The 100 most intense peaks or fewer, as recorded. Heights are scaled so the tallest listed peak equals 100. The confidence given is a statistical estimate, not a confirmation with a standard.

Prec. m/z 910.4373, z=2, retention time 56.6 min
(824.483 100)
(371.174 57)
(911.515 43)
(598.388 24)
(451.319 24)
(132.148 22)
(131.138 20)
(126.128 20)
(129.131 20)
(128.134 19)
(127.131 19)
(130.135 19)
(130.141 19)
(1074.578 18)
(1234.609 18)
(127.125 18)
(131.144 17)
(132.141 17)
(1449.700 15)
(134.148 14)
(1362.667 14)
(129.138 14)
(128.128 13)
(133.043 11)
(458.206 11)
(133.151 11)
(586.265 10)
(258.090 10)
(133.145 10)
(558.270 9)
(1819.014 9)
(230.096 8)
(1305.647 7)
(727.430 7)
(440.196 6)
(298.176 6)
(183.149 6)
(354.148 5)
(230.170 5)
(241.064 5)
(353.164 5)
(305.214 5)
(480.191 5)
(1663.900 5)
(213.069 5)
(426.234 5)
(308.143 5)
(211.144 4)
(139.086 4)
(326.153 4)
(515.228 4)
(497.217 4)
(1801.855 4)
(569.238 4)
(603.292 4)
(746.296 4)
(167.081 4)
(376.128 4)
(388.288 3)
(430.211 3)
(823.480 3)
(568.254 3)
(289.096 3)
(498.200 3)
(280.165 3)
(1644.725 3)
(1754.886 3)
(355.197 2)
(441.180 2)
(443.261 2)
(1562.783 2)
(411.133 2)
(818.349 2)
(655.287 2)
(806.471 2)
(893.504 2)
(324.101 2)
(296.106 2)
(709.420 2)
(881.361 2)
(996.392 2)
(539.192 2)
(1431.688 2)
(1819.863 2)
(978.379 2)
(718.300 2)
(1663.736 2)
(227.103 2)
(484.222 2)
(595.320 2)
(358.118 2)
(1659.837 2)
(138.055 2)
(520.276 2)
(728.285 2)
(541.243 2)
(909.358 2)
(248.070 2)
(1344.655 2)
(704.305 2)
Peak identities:
mz,ion
126.13,reporter ion
127.13,reporter ion
127.13,reporter ion
128.13,reporter ion
128.13,reporter ion
129.13,reporter ion
129.14,reporter ion
130.14,reporter ion
130.14,reporter ion
131.14,reporter ion
131.14,reporter ion
132.14,reporter ion
132.15,reporter ion
133.04,imm. C(cam)
133.15,reporter ion
133.15,reporter ion
134.15,reporter ion
183.15,internal PL-CO
211.14,internal PL
227.10,internal PE
230.10,a2
258.09,b2
280.17,internal PLS-H2O
289.10,internal GAC[Carbamidomethyl]
296.11,internal C[Carbamidomethyl]Y-CO
298.18,internal PLS
305.21,cleaved tag
324.10,internal C[Carbamidomethyl]Y
353.16,b3-H2O
355.20,internal PLSG
371.17,b3
376.13,internal SGAC[Carbamidomethyl]
411.13,internal C[Carbamidomethyl]YS
426.23,internal PLSGA
430.21,a4
440.20,b4-H2O
451.32,y1
458.21,b4
497.22,b5-H2O
515.23,b5
558.27,a6
568.25,b6-H2O
586.27,b6
598.39,y2
709.42,y3-H2O
718.30,a7
727.43,y3
728.29,b7-H2O
746.30,b7
806.47,y4-H2O
824.48,y4
893.50,y5-H2O
978.38,b9-H2O
996.39,b9
1074.58,y6
1234.61,y7
1305.65,y8
1344.66,y9-H2O
1362.67,y9
1431.69,y10-H2O
1449.70,y10
1562.78,y11
1659.84,y12
1819.86,precursor
Candidate: C[Carbamidomethyl]PLSGAC[Carbamidomethyl]YSPEFK[TMTpro]
Estimated confidence: 99%
PTMs: carbamidomethylation on C1, carbamidomethylation on C7 and a TMTpro tag on K13
Elemental formula: C74[13C]7H123N17[15N]2O24S2
Bonds covered: 11 of 12
Order not shown by the fragments: Y8-S9

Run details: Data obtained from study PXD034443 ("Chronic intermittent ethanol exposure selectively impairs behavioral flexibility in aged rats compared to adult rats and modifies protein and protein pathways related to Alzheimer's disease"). The sample is from Rattus norvegicus. Experimental condition: material: hippocampus; time: young adult (8 weeks old at start); tmt mix: ethanol gavage and water gavage rats; fraction: 19. Cleavage enzyme: trypsin. Instrument for these spectra: Q Exactive HF.